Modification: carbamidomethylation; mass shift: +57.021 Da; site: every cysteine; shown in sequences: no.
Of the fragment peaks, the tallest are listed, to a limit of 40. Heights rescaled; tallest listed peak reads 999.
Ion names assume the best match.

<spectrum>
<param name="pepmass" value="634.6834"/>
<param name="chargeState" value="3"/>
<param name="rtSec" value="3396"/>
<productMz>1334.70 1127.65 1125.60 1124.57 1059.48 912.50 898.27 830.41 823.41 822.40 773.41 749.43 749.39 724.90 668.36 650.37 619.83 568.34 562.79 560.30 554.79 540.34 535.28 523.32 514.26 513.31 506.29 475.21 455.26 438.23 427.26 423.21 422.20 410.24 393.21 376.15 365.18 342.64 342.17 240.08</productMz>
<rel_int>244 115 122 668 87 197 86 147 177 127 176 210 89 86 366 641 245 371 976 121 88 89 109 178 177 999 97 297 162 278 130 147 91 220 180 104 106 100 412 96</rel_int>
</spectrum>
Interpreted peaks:
  342.17 int. LNN
  376.15 int. PDY
  427.26 a4
  438.23 b4-NH3
  455.26 b4
  475.21 int. PDYV
  513.31 y4
  514.26 y8²⁺
  562.79 y9²⁺
  568.34 b5
  650.37 y5
  749.43 y6
  912.50 y7
  1124.57 y9
  1334.70 y11
Top candidate: LLNNLPLPDYVHPQLR 99%
Modified residues: none
Chemical formula: C88H140N24O23
Cleavages seen: 8 of 15
Neutral mass: 1901.028 Da
Stretches of unproven order: L1-N4, P6-L7, P13-R16

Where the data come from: Sample details: organism: Macaca fascicularis; material: sperm. Cleaved with trypsin. The peptides were measured on timsTOF Pro.